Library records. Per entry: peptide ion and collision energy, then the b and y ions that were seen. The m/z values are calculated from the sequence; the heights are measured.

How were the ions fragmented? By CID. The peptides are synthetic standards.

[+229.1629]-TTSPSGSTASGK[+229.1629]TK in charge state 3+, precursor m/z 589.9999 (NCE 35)
749.472 | 1.00 = y_5
760.404 | 1.00 = b_6
662.440 | 0.94 = y_4
519.298 | 0.91 = b_3
820.509 | 0.80 = y_6
533.309 | 0.51 = y_9++
461.282 | 0.49 = y_7++
248.160 | 0.43 = y_2
576.825 | 0.37 = y_10++
375.240 | 0.34 = y_5++
703.382 | 0.34 = b_5
605.418 | 0.31 = y_3
847.436 | 0.31 = b_7
331.218 | 0.26 = b_1
504.798 | 0.26 = y_8++
625.351 | 0.26 = y_11++
811.443 | 0.26 = b_13++
948.484 | 0.26 = b_8
668.867 | 0.23 = y_12++
1019.521 | 0.23 = b_9
410.758 | 0.20 = y_6++
432.266 | 0.20 = b_2
616.350 | 0.20 = b_4
719.391 | 0.20 = y_13++
303.213 | 0.11 = y_3++
921.557 | 0.11 = y_7
1106.553 | 0.11 = b_10
1163.574 | 0.11 = b_11
1065.610 | 0.09 = y_9

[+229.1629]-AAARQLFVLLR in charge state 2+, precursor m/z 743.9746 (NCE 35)
600.377 | 1.00 = b_9++
1312.830 | 0.90 = b_10
656.919 | 0.75 = b_10++
543.835 | 0.50 = b_8++
1199.746 | 0.25 = b_9
599.383 | 0.23 = b_4
888.567 | 0.23 = y_7
1086.662 | 0.18 = b_8
727.441 | 0.14 = b_5
494.301 | 0.10 = b_7++
760.508 | 0.10 = y_6
301.207 | 0.09 = b_1
647.424 | 0.09 = y_5
987.594 | 0.09 = b_7
372.244 | 0.08 = b_2
593.875 | 0.08 = y_10++
443.282 | 0.07 = b_3
558.356 | 0.07 = y_9++
401.287 | 0.06 = y_3
500.355 | 0.06 = y_4
840.525 | 0.05 = b_6
288.203 | 0.04 = y_2
444.787 | 0.03 = y_7++
522.837 | 0.03 = y_8++
1044.668 | 0.03 = y_8
420.766 | 0.02 = b_6++
1186.742 | 0.02 = y_10
364.224 | 0.01 = b_5++
1115.705 | 0.01 = y_9

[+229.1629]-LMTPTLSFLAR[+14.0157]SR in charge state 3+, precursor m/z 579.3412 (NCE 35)
773.443 | 1.00 = b_5
697.385 | 0.97 = y_12++
781.452 | 0.73 = b_12++
474.295 | 0.51 = b_2
737.936 | 0.33 = b_11++
532.814 | 0.28 = y_9++
343.254 | 0.26 = b_1
503.305 | 0.23 = y_4
631.864 | 0.20 = y_11++
616.389 | 0.19 = y_5
886.527 | 0.18 = b_6
973.559 | 0.17 = b_7
850.489 | 0.16 = y_7
425.748 | 0.15 = y_7++
482.290 | 0.15 = y_8++
763.457 | 0.15 = y_6
262.151 | 0.12 = y_2
672.395 | 0.12 = b_4
382.232 | 0.11 = y_6++
432.268 | 0.11 = y_3
175.119 | 0.10 = y_1
1120.627 | 0.09 = b_8
308.698 | 0.06 = y_5++
1161.674 | 0.03 = y_10
1233.711 | 0.03 = b_9
963.573 | 0.02 = y_8
216.638 | 0.01 = y_3++
581.341 | 0.01 = y_10++
1304.749 | 0.01 = b_10

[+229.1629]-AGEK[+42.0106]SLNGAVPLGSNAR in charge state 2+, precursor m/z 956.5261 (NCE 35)
941.516 | 1.00 = y_10
714.389 | 0.29 = y_7
744.409 | 0.14 = b_5
857.493 | 0.14 = b_6
487.271 | 0.09 = b_3
657.377 | 0.08 = b_4
971.536 | 0.07 = b_7
504.252 | 0.05 = y_5
813.458 | 0.05 = y_8
1198.663 | 0.04 = b_10
884.495 | 0.03 = y_9
301.207 | 0.02 = b_1
1099.594 | 0.02 = b_9
1168.643 | 0.02 = y_12
358.229 | 0.01 = b_2
447.231 | 0.01 = y_4
617.337 | 0.01 = y_6
1255.675 | 0.01 = y_13
1425.781 | 0.01 = y_14

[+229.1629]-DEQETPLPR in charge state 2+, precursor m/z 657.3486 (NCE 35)
583.356 | 1.00 = y_5
731.341 | 0.86 = b_4
1042.525 | 0.41 = b_7
345.197 | 0.25 = b_1
832.389 | 0.25 = b_5
474.240 | 0.23 = b_2
840.457 | 0.22 = y_7
969.500 | 0.22 = y_8
482.309 | 0.20 = y_4
602.298 | 0.18 = b_3
272.172 | 0.06 = y_2
1139.578 | 0.05 = b_8
712.399 | 0.04 = y_6
385.256 | 0.01 = y_3
929.441 | 0.01 = b_6

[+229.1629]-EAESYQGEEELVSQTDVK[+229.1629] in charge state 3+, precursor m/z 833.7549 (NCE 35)
691.419 | 1.00 = y_4
376.276 | 0.49 = y_1
906.509 | 0.44 = y_6
590.371 | 0.35 = y_3
819.477 | 0.26 = y_5
475.344 | 0.20 = y_2
781.909 | 0.17 = y_12++
1005.578 | 0.17 = y_7
1593.748 | 0.17 = b_12
937.446 | 0.13 = b_6
559.292 | 0.10 = b_3
809.388 | 0.10 = b_5
1123.510 | 0.10 = b_8
1381.596 | 0.10 = b_10
359.213 | 0.08 = b_1
430.250 | 0.08 = b_2
927.470 | 0.08 = y_14++
970.986 | 0.07 = y_15++
503.293 | 0.06 = y_7++
994.468 | 0.06 = b_7
1035.507 | 0.06 = y_16++
1252.553 | 0.06 = b_9
1494.680 | 0.06 = b_11
646.325 | 0.05 = b_4
624.356 | 0.03 = y_9++
688.877 | 0.03 = y_10++
1680.780 | 0.02 = b_13
453.758 | 0.01 = y_6++
559.835 | 0.01 = y_8++

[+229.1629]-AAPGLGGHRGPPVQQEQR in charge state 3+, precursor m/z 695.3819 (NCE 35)
891.484 | 1.00 = b_16++
892.469 | 0.45 = y_17++
523.806 | 0.35 = b_9++
856.951 | 0.30 = y_16++
1038.533 | 0.30 = y_9
303.178 | 0.28 = y_2
372.244 | 0.19 = b_2
955.513 | 0.19 = b_17++
762.933 | 0.16 = b_14++
301.207 | 0.14 = b_1
552.317 | 0.13 = b_10++
753.446 | 0.13 = b_7
826.963 | 0.11 = b_15++
649.370 | 0.10 = b_12++
981.511 | 0.10 = y_8
639.403 | 0.08 = b_5
884.458 | 0.08 = y_7
432.220 | 0.07 = y_3
890.505 | 0.06 = b_8
344.672 | 0.05 = y_5++
445.756 | 0.05 = b_8++
526.319 | 0.05 = b_4
600.844 | 0.05 = b_11++
698.904 | 0.05 = b_13++
491.259 | 0.04 = y_8++
597.821 | 0.04 = y_10++
666.350 | 0.04 = y_11++
723.371 | 0.04 = y_13++
779.914 | 0.04 = y_14++
560.279 | 0.03 = y_4
688.337 | 0.03 = y_5
808.424 | 0.03 = y_15++
787.406 | 0.02 = y_6
442.733 | 0.01 = y_7++
1046.606 | 0.01 = b_9

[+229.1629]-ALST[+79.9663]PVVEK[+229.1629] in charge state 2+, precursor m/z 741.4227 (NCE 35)
800.508 | 1.00 = y_5
376.276 | 0.11 = y_1
414.291 | 0.08 = b_2
505.318 | 0.08 = y_2
604.387 | 0.07 = y_3
682.337 | 0.06 = b_4
301.207 | 0.04 = b_1
501.323 | 0.04 = b_3
977.527 | 0.04 = b_7
1106.570 | 0.04 = b_8
878.459 | 0.03 = b_6
703.455 | 0.02 = y_4
1068.554 | 0.02 = y_7
1181.638 | 0.01 = y_8

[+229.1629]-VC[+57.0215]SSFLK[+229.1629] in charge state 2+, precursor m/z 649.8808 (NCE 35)
970.523 | 1.00 = y_6
810.402 | 0.68 = b_5
489.269 | 0.46 = b_2
376.276 | 0.44 = y_1
329.239 | 0.37 = b_1
923.486 | 0.30 = b_6
636.428 | 0.24 = y_3
723.460 | 0.24 = y_4
576.301 | 0.14 = b_3
663.333 | 0.12 = b_4